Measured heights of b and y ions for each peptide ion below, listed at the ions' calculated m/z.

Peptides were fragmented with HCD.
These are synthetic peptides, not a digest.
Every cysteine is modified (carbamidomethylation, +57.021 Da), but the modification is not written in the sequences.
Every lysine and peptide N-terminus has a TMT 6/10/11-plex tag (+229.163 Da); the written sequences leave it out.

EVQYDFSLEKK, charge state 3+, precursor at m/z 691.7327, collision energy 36
359.213 46 b1
367.270 23 y2^2+
376.276 28 y1
431.792 9 y3^2+
458.281 29 b2
488.334 14 y4^2+
531.850 15 y5^2+
586.340 31 b3
605.384 100 y6^2+
662.897 10 y7^2+
733.534 10 y2
744.429 21 y8^2+
749.403 11 b4
808.458 26 y9^2+
849.461 19 b10^2+
857.993 32 y10^2+
862.576 13 y3
864.430 72 b5
975.660 6 y4
1011.498 8 b6
1062.692 10 y5
1098.531 9 b7
1209.761 3 y6
1211.615 3 b8
1324.788 7 y7
1340.657 11 b9
1487.851 7 y8

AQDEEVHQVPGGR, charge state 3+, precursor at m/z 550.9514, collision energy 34
175.119 10 y1
193.611 2 y4^2+
232.140 2 y2
289.162 4 y3
301.207 8 b1
375.704 27 y7^2+
386.215 92 y4
425.238 4 y8^2+
429.266 10 b2
485.283 52 y5
519.756 21 b7^2+
544.293 42 b3
554.281 1 y10^2+
583.786 21 b8^2+
613.342 61 y6
633.320 4 b9^2+
673.335 34 b4
750.401 27 y7
802.378 100 b5
849.469 4 y8
901.446 58 b6
978.512 2 y9
1038.505 4 b7
1107.554 1 y10
1222.581 1 y11

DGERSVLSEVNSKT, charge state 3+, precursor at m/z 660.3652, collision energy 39
120.066 6 y1
344.185 47 b4^2+
345.197 57 b1
387.701 35 b5^2+
402.219 20 b2
437.235 18 b6^2+
477.323 36 y2
493.777 15 b7^2+
531.261 46 b3
537.293 25 b8^2+
564.355 52 y3
601.814 100 b9^2+
651.349 24 b10^2+
678.398 85 y4
687.362 7 b4
708.370 36 b11^2+
724.917 9 y11^2+
751.886 12 b12^2+
774.394 5 b5
777.467 37 y5
817.949 40 y13^2+
873.463 9 b6
906.509 13 y6
986.547 7 b7
993.541 23 y7
1073.579 6 b8
1106.625 11 y8
1202.621 25 b9
1292.726 5 y10
1415.733 8 b11
1502.765 5 b12

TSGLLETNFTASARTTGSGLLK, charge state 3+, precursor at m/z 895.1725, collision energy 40
331.218 33 b1
376.276 100 y1
418.250 17 b2
475.271 35 b3
489.360 26 y2
588.355 65 b4
602.444 7 y3
616.880 4 y10^2+
659.465 15 y4
701.440 44 b5
746.497 6 y5
803.519 22 y6
819.972 7 y14^2+
830.482 50 b6
839.952 6 b14^2+
876.994 9 y15^2+
904.567 17 y7
927.518 20 y16^2+
931.530 17 b7
992.039 15 y17^2+
1005.614 20 y8
1041.537 6 b19^2+
1045.573 28 b8
1048.581 13 y18^2+
1098.079 9 b20^2+
1133.634 9 y20^2+
1154.621 7 b21^2+
1177.150 13 y21^2+
1192.641 9 b9
1293.689 7 b10
1451.758 4 b12
1491.869 6 y13
1638.938 4 y14

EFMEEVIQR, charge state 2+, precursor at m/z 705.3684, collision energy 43
175.119 100 y1
303.178 18 y2
359.213 59 b1
416.262 10 y3
506.281 30 b2
515.330 21 y4
637.322 25 b3
644.373 12 y5
766.364 38 b4
773.415 4 y6
895.407 55 b5
904.456 5 y7
994.475 12 b6
1051.524 9 y8
1107.559 1 b7

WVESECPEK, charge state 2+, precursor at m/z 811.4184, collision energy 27
376.276 78 y1
416.250 100 b1
505.318 5 y2
515.318 76 b2
602.371 98 y3
644.361 77 b3
731.393 22 b4
762.402 75 y4
860.435 60 b5
891.444 20 y5
978.476 65 y6
1020.466 45 b6
1107.519 50 y7
1206.587 55 y8
1246.561 28 b8

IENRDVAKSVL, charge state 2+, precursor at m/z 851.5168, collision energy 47
231.170 36 y2
343.254 100 b1
472.297 76 b2
586.340 37 b3
615.872 7 y9^2+
675.460 16 y4
692.919 11 b8^2+
742.441 29 b4
746.497 19 y5
845.566 13 y6
857.468 43 b5
956.536 7 b6
960.593 9 y7
1027.573 24 b7

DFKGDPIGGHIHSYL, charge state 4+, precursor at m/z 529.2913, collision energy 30
132.102 8 y1
295.165 5 y2
345.197 2 b1
365.198 1 y10^3+
425.265 7 b3^2+
442.225 2 y8^2+
453.776 5 b4^2+
492.266 3 b2
494.942 10 b10^3+
511.290 100 b5^2+
519.256 4 y4
532.636 2 b11^3+
547.293 5 y10^2+
559.816 21 b6^2+
578.323 15 b12^3+
607.333 23 b13^3+
616.358 5 b7^2+
632.340 1 y5
644.869 2 b8^2+
661.688 3 b14^3+
673.379 7 b9^2+
741.909 9 b10^2+
798.451 6 b11^2+
883.442 8 y8

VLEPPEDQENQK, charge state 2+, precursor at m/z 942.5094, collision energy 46
329.239 100 b1
376.276 19 y1
442.323 44 b2
504.334 9 y2
571.365 22 b3
618.377 10 y3
668.418 3 b4
747.420 4 y4
875.478 4 y5
990.505 2 y6
1119.548 1 y7
1216.601 2 y8
1313.653 2 y9

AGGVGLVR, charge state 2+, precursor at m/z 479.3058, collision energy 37
175.119 100 y1
274.187 4 y2
301.207 10 b1
358.229 3 b2
415.250 11 b3
444.293 3 y4
514.319 9 b4
543.361 3 y5
571.340 62 b5
600.383 5 y6
657.404 23 y7
684.424 59 b6
783.493 14 b7

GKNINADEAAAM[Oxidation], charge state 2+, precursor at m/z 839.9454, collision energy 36
166.053 20 y1
237.090 15 y2
308.127 3 y3
379.165 1 y4
528.832 8 b6^2+
586.345 100 b7^2+
650.867 87 b8^2+
686.385 96 b9^2+
721.904 82 b10^2+
757.422 31 b11^2+
871.577 2 b4
985.620 2 b5
1056.657 1 b6
1171.684 5 b7
1300.726 3 b8
1371.763 3 b9
1442.800 2 b10

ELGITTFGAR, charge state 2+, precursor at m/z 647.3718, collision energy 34
175.119 83 y1
246.156 4 y2
303.178 8 y3
359.213 100 b1
450.246 9 y4
472.297 35 b2
529.318 30 b3
551.294 10 y5
642.402 40 b4
652.341 21 y6
743.450 22 b5
765.425 6 y7
822.447 31 y8
844.498 21 b6
935.531 37 y9
991.566 8 b7
1048.588 11 b8
1119.625 12 b9

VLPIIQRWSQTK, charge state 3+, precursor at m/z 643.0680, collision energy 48
329.239 100 b1
376.276 28 y1
442.323 80 b2
477.323 18 y2
525.355 1 b7^2+
539.375 10 b3
605.382 7 y3
638.372 2 y8^2+
652.460 26 b4
692.414 15 y4
694.914 1 y9^2+
743.441 6 y10^2+
765.544 5 b5
799.983 1 y11^2+
878.493 7 y5
893.602 2 b6
1485.874 1 y10